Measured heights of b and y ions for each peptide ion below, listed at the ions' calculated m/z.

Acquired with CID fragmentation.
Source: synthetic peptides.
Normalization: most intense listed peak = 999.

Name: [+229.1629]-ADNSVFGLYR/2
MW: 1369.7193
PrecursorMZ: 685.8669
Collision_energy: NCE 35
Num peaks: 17
301.207 140 b(1)
338.182 50 y(2)
416.234 969 b(2)
451.266 30 y(3)
508.288 100 y(4)
530.277 100 b(3)
617.309 150 b(4)
655.356 170 y(5)
716.378 360 b(5)
754.425 80 y(6)
841.457 140 y(7)
863.446 240 b(6)
920.468 350 b(7)
955.500 999 y(8)
1033.552 490 b(8)
1070.526 210 y(9)
1196.615 330 b(9)

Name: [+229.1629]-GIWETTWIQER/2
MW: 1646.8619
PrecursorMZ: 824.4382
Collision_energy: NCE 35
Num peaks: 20
287.192 283 b(1)
304.162 30 y(2)
400.276 492 b(2)
416.719 119 y(6)(2+)
432.220 119 y(3)
545.304 283 y(4)
586.355 328 b(3)
681.346 30 y(10)(2+)
715.398 954 b(4)
731.383 283 y(5)
832.431 149 y(6)
917.493 552 b(6)
933.479 999 y(7)
1062.521 477 y(8)
1103.572 492 b(7)
1216.656 477 b(8)
1248.601 984 y(9)
1344.715 209 b(9)
1361.685 149 y(10)
1473.758 432 b(10)

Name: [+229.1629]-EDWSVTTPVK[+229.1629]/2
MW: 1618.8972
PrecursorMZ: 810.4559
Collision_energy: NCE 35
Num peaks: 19
359.213 140 b(1)
376.276 400 y(1)
474.240 919 b(2)
475.344 170 y(2)
572.397 999 y(3)
573.840 10 y(8)(2+)
660.319 210 b(3)
673.445 290 y(4)
747.351 320 b(4)
774.492 559 y(5)
846.419 330 b(5)
873.561 210 y(6)
947.467 220 b(6)
960.593 310 y(7)
1048.515 310 b(7)
1145.568 50 b(8)
1146.672 619 y(8)
1244.636 180 b(9)
1261.699 120 y(9)

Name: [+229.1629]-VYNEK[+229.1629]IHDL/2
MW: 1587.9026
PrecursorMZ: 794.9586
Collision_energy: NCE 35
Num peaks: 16
329.239 40 b(1)
384.188 30 y(3)
492.302 20 b(2)
546.826 40 b(5)(2+)
603.368 110 b(6)(2+)
606.345 20 b(3)
630.843 10 y(8)(2+)
671.898 250 b(7)(2+)
729.411 999 b(8)(2+)
735.387 50 b(4)
854.530 40 y(5)
983.572 10 y(6)
1092.645 30 b(5)
1097.615 30 y(7)
1205.729 50 b(6)
1260.679 60 y(8)

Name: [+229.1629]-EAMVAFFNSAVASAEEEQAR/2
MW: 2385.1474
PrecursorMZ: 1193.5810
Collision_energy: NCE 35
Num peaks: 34
359.213 120 b(1)
374.215 50 y(3)
430.250 360 b(2)
503.257 100 y(4)
561.290 769 b(3)
632.300 360 y(5)
660.359 969 b(4)
731.396 999 b(5)
761.342 150 y(6)
832.380 150 y(7)
863.905 20 y(16)(2+)
878.464 789 b(6)
919.412 559 y(8)
978.960 20 y(18)(2+)
990.449 859 y(9)
1025.533 330 b(7)
1089.517 400 y(10)
1139.576 260 b(8)
1160.554 280 y(11)
1226.608 140 b(9)
1247.586 509 y(12)
1297.645 390 b(10)
1361.629 490 y(13)
1396.713 500 b(11)
1467.750 280 b(12)
1508.698 659 y(14)
1554.782 70 b(13)
1625.819 40 b(14)
1655.766 769 y(15)
1726.803 589 y(16)
1754.862 140 b(15)
1825.871 280 y(17)
1883.905 60 b(16)
1956.912 110 y(18)

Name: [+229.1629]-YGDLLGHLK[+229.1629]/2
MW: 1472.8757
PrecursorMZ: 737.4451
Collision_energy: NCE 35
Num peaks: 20
376.276 410 y(1)
393.234 90 b(1)
450.255 30 b(2)
489.360 270 y(2)
493.269 40 b(7)(2+)
512.821 20 y(7)(2+)
541.332 20 y(8)(2+)
549.811 20 b(8)(2+)
565.282 999 b(3)
626.419 160 y(3)
678.366 290 b(4)
683.440 380 y(4)
791.450 270 b(5)
796.524 200 y(5)
848.472 160 b(6)
909.608 859 y(6)
985.530 280 b(7)
1024.635 50 y(7)
1081.657 170 y(8)
1098.615 270 b(8)

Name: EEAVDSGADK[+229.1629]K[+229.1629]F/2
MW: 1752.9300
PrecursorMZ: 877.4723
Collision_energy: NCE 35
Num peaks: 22
330.130 10 b(3)
429.198 10 b(4)
523.344 110 y(2)
544.225 10 b(5)
562.347 60 y(6)(2+)
605.863 999 y(7)(2+)
616.304 20 b(10)(2+)
631.257 10 b(6)
663.377 150 y(8)(2+)
688.278 20 b(7)
712.911 100 y(9)(2+)
748.430 400 y(10)(2+)
759.316 20 b(8)
794.933 260 b(11)(2+)
812.951 200 y(11)(2+)
880.602 50 y(3)
995.629 50 y(4)
1066.666 20 y(5)
1123.688 60 y(6)
1210.720 70 y(7)
1231.600 40 b(10)
1325.747 90 y(8)

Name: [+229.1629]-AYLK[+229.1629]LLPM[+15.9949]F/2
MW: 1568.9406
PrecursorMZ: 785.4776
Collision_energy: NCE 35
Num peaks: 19
301.207 30 b(1)
313.122 20 y(2)
410.174 300 y(3)
464.271 30 b(2)
467.810 70 b(4)(2+)
523.258 70 y(4)
524.352 230 b(5)(2+)
577.355 40 b(3)
580.894 999 b(6)(2+)
629.420 70 b(7)(2+)
635.378 10 y(8)(2+)
636.343 20 y(5)
702.938 260 b(8)(2+)
934.613 40 b(4)
993.600 30 y(6)
1047.697 120 b(5)
1106.684 20 y(7)
1160.781 649 b(6)
1269.748 20 y(8)